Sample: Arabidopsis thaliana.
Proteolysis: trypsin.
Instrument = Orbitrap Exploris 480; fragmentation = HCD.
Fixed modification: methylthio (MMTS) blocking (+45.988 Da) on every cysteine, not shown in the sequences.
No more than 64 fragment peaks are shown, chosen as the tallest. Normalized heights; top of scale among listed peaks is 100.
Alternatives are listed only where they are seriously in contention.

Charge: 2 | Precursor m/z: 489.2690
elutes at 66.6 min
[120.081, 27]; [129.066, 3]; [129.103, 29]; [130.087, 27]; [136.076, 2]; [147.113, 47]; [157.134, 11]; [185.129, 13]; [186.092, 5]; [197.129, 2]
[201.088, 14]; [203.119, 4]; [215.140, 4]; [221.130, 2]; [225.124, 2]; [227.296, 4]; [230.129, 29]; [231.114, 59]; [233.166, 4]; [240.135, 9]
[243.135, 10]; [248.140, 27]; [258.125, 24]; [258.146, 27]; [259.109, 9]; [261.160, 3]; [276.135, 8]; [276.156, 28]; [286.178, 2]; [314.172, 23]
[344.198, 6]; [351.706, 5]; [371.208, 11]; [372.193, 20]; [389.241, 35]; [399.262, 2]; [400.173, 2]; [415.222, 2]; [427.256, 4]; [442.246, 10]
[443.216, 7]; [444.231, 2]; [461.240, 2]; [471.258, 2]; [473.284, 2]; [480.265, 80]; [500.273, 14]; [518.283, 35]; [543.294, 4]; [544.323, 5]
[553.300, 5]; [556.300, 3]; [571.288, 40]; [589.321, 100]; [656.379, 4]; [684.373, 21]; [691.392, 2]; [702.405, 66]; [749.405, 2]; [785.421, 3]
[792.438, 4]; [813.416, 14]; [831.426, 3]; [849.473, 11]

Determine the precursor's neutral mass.
The expression (m/z − 1.00728) × 2 evaluates to 976.523 Da.

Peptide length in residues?
Residue count: 8.

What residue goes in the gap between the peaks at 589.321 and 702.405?
Gap 113.084: leucine or isoleucine (L/I), residue mass 113.084.

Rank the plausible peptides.
QFLAELEK, probability 99%

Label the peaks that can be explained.
- 120.081: imm(F)
- 129.103: y1-H2O
- 130.087: y1-NH3
- 147.113: y1
- 157.134: internal LA-CO
- 185.129: internal LA
- 201.088: internal AE
- 215.140: internal EL-CO
- 225.124: internal EL-H2O
- 233.166: internal FL-CO
- 243.135: internal EL
- 248.140: a2
- 258.125: b2-H2O
- 258.146: y2-H2O
- 259.109: b2-NH3
- 261.160: internal FL
- 276.135: b2
- 276.156: y2
- 314.172: internal LAE
- 351.706: y6^2+
- 371.208: b3-H2O
- 372.193: b3-NH3
- 389.241: y3
- 427.256: internal LAEL
- 442.246: b4-H2O
- 443.216: internal AELE
- 461.240: internal FLAE
- 480.265: precursor-H2O^2+
- 500.273: y4-H2O
- 518.283: y4
- 571.288: b5-H2O
- 589.321: y5
- 684.373: b6-H2O
- 702.405: y6
- 813.416: b7-H2O
- 831.426: b7
- 849.473: y7

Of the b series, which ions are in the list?
b2 and b7.

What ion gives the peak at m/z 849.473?
m/z: 849.473 | Ion: y7 | Description: the last 7 residues (FLAELEK), charge 1+

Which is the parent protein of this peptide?
Translocase of chloroplast 159, chloroplastic (TOC159, O81283), residues 649 to 656; number of other genes with the same peptide: 4.